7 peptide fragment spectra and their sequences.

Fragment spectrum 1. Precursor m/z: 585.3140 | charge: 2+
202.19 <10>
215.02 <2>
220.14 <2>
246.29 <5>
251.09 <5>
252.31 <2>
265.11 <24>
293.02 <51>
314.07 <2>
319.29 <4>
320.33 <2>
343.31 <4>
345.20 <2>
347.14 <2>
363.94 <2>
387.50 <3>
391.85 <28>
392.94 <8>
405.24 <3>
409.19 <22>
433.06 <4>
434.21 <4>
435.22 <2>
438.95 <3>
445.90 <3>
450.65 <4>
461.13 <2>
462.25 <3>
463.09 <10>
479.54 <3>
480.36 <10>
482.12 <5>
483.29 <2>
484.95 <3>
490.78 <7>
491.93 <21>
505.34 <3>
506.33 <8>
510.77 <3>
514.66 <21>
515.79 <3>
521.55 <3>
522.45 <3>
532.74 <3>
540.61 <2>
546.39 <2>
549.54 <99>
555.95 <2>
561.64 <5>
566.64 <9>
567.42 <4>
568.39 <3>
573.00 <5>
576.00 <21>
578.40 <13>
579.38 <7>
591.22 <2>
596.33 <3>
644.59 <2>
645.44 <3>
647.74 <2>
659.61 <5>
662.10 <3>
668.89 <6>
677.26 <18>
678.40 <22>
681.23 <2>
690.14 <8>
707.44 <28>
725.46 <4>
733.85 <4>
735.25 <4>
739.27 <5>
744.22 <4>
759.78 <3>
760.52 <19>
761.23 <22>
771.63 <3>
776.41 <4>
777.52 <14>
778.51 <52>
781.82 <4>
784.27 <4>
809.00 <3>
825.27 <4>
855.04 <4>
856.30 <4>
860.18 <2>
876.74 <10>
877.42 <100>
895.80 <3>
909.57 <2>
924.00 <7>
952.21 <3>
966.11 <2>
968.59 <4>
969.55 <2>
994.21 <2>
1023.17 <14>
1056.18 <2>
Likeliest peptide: YEVAQVAYVK
Probability: 99%
Next best: -
Matched intensity: 43%
Cleavages seen: 6 of 9
Source protein: OSJNBb0067G11.11 protein (Os04g0270200, A0A0P0W829)
Protein positions: 7-16
Explained peaks:
409.19 → y3
480.36 → y4
707.44 → y6
778.51 → y7
877.42 → y8
293.02 → b2
391.85 → b3
463.09 → b4
591.22 → b5
690.14 → b6
761.23 → b7
744.22 → b7-NH3
265.11 → a2
576.00 → prec-H2O++
392.94 → b3 isotope

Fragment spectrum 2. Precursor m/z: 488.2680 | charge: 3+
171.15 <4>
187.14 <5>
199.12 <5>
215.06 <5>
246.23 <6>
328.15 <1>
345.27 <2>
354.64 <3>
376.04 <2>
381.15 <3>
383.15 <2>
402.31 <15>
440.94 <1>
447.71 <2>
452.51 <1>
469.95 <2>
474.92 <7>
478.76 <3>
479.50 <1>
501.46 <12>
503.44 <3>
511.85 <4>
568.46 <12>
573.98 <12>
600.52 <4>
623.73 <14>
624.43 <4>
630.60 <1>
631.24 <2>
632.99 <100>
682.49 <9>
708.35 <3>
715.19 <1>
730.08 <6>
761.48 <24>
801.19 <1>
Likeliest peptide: VVEIQGEPLDVHK
Probability: 99%
Next best: -
Matched intensity: 55%
Cleavages seen: 6 of 12
Explained peaks:
708.35 → y6
354.64 → y6++
447.71 → y8++
511.85 → y9++
568.46 → y10++
632.99 → y11++
682.49 → y12++
199.12 → b2
623.73 → y11-H2O++
171.15 → a2

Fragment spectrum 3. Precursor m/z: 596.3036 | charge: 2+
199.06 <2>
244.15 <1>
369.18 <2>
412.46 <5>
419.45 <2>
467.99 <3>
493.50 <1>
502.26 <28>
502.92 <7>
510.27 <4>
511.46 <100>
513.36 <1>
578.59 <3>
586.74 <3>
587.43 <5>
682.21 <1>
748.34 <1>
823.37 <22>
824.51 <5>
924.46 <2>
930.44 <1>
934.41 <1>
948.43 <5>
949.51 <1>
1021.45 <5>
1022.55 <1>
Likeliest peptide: GLPTPTDEHPK
Probability: 99%
Next best: -
Matched intensity: 88%
Cleavages seen: 5 of 10
Source protein: Large ribosomal subunit protein eL20 (RPL18A, Q943F3)
Protein positions: 15-25
Explained peaks:
244.15 → y2
510.27 → y4
823.37 → y7
412.46 → y7++
924.46 → y8
1021.45 → y9
511.46 → y9++
369.18 → b4
948.43 → b9
502.26 → y9-H2O++
930.44 → b9-H2O
587.43 → prec-H2O++
824.51 → y7 isotope
949.51 → b9 isotope
1022.55 → y9 isotope

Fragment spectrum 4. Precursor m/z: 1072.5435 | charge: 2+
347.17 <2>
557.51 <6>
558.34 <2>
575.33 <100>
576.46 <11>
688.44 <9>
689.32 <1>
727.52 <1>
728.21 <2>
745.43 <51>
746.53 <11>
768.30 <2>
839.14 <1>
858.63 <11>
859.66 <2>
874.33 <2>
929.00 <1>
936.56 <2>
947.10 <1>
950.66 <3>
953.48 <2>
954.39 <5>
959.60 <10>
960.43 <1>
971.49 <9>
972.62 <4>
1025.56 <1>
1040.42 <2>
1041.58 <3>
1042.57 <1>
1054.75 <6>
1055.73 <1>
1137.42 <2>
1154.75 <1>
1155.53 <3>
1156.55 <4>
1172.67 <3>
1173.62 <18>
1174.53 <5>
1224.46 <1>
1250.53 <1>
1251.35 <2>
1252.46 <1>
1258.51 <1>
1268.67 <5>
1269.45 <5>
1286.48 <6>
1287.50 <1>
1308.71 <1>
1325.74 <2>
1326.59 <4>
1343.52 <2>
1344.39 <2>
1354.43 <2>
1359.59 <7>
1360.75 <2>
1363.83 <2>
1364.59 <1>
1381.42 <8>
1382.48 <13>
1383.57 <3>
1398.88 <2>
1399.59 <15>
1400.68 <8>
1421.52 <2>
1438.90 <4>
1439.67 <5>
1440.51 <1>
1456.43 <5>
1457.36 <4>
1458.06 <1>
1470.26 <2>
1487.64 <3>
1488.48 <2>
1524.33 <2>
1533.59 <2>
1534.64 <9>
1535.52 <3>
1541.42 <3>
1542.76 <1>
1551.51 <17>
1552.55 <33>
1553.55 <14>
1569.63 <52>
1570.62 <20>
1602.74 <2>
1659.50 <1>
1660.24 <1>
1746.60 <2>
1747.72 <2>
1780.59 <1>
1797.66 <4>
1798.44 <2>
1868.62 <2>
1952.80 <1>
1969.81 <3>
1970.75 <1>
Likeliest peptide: ILGNSGDQWSDLLGLPMATR
Probability: 99%
Next best: -
Matched intensity: 65%
Cleavages seen: 8 of 19
Explained peaks:
575.33 → y5
688.44 → y6
745.43 → y7
858.63 → y8
1359.59 → y12
1487.64 → y13
959.60 → y18++
1286.48 → b12
1399.59 → b13
1569.63 → b15
1969.81 → b19
768.30 → b8-NH3
954.39 → b9-NH3
1040.42 → b10-H2O
1041.58 → b10-NH3
1268.67 → b12-H2O
1382.48 → b13-NH3
1438.90 → b14-H2O
1439.67 → b14-NH3
971.49 → b9 or y9
1173.62 → y11 or b11
576.46 → y5 isotope
689.32 → y6 isotope
746.53 → y7 isotope
859.66 → y8 isotope
1042.57 → b10-NH3 isotope
1287.50 → b12 isotope
1360.75 → y12 isotope
1383.57 → b13-NH3 isotope
1400.68 → b13 isotope
1440.51 → b14-NH3 isotope
1488.48 → y13 isotope
1570.62 → b15 isotope
1970.75 → b19 isotope

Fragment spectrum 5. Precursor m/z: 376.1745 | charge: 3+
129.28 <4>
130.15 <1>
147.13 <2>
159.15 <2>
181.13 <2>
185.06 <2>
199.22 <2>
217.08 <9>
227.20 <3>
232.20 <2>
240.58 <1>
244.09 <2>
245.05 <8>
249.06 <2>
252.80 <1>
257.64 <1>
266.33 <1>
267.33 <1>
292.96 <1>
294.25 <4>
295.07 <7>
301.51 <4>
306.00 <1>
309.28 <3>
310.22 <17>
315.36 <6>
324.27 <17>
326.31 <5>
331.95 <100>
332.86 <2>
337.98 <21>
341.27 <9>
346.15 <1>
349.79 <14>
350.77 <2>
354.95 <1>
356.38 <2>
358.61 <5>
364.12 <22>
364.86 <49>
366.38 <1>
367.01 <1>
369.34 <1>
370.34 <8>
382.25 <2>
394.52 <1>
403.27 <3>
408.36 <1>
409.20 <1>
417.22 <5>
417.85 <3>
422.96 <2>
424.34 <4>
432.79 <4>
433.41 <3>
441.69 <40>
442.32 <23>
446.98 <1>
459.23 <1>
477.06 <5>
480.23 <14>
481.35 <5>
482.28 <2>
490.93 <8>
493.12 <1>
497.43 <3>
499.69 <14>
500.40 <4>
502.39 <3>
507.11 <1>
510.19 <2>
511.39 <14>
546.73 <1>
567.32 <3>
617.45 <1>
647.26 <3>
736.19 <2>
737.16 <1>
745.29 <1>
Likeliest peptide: DEHQHWFK
Probability: 98%
Next best: -
Matched intensity: 48%
Cleavages seen: 6 of 7
Explained peaks:
294.25 → y2
480.23 → y3
309.28 → y4++
441.69 → y6++
337.98 → y7+++
245.05 → b2
647.26 → b5
324.27 → b5++
417.22 → b6++
490.93 → b7++
331.95 → y7-H2O+++
364.12 → b3-H2O
217.08 → a2
481.35 → y3 isotope

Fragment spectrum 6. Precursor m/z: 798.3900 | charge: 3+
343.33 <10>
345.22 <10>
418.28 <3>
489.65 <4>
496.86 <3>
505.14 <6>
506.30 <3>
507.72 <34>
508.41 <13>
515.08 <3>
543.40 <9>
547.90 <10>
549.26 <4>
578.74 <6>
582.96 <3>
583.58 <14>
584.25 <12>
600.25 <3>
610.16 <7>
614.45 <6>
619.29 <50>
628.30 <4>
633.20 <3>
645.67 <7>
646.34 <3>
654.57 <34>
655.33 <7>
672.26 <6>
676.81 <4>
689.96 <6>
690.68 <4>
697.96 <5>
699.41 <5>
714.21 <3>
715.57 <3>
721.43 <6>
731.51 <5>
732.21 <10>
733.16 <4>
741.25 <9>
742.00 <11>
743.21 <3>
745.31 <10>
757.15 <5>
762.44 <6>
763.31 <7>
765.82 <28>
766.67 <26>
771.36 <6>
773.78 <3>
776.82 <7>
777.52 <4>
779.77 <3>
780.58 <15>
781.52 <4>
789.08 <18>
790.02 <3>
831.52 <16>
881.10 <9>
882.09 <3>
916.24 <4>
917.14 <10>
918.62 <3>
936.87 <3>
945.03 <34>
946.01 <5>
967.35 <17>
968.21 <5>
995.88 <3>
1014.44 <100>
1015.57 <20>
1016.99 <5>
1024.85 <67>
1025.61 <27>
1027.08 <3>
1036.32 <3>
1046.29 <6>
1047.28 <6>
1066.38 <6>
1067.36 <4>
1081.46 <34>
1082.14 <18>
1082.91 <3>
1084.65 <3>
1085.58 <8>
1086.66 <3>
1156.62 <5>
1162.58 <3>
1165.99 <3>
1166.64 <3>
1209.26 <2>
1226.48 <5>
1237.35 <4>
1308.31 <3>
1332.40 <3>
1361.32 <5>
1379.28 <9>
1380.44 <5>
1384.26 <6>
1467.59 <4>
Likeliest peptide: C[+57.0215]AIC[+57.0215]GAVTYVAAAAPPPAHGDPAR
Probability: 99%
Next best: -
Matched intensity: 50%
Cleavages seen: 12 of 23
Explained peaks:
343.33 → y3
1014.44 → y10
507.72 → y10++
1085.58 → y11
543.40 → y11++
1156.62 → y12
614.45 → y13++
699.41 → y15++
831.52 → y17++
881.10 → y18++
945.03 → y20++
1024.85 → y21++
1081.46 → y22++
745.31 → y23+++
345.22 → b3
505.14 → b4
633.20 → b6
732.21 → b7
1166.64 → b11
619.29 → b12++
654.57 → b13++
506.30 → b4 isotope
733.16 → b7 isotope
1015.57 → y10 isotope
1086.66 → y11 isotope

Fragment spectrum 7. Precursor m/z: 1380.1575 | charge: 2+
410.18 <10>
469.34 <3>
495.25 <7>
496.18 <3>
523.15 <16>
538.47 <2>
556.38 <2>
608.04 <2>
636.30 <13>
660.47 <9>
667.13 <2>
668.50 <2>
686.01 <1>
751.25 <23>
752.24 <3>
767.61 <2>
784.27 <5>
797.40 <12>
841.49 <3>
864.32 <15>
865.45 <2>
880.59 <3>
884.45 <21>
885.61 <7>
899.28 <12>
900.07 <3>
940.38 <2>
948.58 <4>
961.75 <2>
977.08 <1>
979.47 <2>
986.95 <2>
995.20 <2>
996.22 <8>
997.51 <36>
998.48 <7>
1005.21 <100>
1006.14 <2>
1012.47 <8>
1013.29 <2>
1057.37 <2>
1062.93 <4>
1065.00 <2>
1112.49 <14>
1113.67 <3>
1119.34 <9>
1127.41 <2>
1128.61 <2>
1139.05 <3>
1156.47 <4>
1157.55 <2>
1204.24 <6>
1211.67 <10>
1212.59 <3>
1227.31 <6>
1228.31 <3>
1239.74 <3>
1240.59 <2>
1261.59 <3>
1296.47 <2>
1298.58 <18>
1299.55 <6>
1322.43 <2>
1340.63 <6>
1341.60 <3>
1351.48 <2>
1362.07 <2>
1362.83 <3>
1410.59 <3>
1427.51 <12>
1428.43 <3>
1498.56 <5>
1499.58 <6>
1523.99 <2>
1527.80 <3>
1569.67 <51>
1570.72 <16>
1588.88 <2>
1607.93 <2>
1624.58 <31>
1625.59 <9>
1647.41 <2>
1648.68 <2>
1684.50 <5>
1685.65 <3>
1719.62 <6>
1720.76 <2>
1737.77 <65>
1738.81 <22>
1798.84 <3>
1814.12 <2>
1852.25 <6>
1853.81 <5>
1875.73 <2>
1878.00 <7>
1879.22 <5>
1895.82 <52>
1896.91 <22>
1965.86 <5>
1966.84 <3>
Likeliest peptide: [-17.0265]-QGLAGIIDLPNDAASEVDISHGSEDPR
Probability: 99%
Next best: -
Matched intensity: 61%
Cleavages seen: 18 of 26
Source protein: Acetyl-CoA carboxylase 2 (ACC2, B9FK36)
Protein positions: 68-94
Explained peaks:
660.47 → y6
797.40 → y7
884.45 → y8
997.51 → y9
1112.49 → y10
1211.67 → y11
1340.63 → y12
1427.51 → y13
1498.56 → y14
1569.67 → y15
1798.84 → y17
1895.82 → y18
948.58 → y18++
1005.21 → y19++
1119.34 → y21++
1204.24 → y23++
1239.74 → y24++
410.18 → b5
523.15 → b6
636.30 → b7
751.25 → b8
864.32 → b9
1261.59 → b13
979.47 → y9-H2O
1410.59 → y13-NH3
996.22 → y19-H2O++
495.25 → a6
752.24 → b8 isotope
865.45 → b9 isotope
885.61 → y8 isotope
998.48 → y9 isotope
1113.67 → y10 isotope
1212.59 → y11 isotope
1341.60 → y12 isotope
1428.43 → y13 isotope
1570.72 → y15 isotope
1896.91 → y18 isotope

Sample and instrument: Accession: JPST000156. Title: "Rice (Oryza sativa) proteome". Organism: Oryza sativa. Peptides were generated by digestion with trypsin. The instrument was LTQ Orbitrap. The fragment scans are low resolution (about ±0.5 m/z).